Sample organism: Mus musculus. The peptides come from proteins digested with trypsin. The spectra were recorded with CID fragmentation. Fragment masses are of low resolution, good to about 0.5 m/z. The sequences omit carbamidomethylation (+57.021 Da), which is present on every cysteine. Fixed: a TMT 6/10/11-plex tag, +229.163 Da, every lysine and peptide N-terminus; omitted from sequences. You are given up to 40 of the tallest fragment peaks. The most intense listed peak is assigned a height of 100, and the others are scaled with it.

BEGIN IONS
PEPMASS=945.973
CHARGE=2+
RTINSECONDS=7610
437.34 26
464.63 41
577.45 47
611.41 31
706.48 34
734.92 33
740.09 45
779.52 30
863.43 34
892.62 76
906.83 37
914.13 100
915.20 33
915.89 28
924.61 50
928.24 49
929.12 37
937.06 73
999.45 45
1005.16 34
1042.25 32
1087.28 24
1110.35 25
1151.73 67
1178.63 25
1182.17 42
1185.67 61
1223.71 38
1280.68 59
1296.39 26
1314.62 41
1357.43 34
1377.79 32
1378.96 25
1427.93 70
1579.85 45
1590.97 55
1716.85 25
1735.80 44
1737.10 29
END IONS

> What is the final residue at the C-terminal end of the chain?
Arginine, written R.

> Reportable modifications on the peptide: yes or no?
No, none.

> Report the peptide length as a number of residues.
It has 13 residues.

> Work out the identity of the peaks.
b3	577.45
y4	611.41
b4	706.48
b6	892.62
prec-H2O++	937.06
y7	999.45
b8	1151.73
y9	1185.67
b9	1280.68
y10	1314.62
y11	1427.93
b11	1579.85
y12	1590.97
b12	1716.85

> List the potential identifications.
  AYLEGECVEWLHR (almost certain)

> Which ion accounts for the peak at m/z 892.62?
The annotation at m/z 892.62 is b6, which stands for the first 6 residues (AYLEGE), charge 1+.

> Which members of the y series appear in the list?
y4, y7, y9, y10, y11 and y12.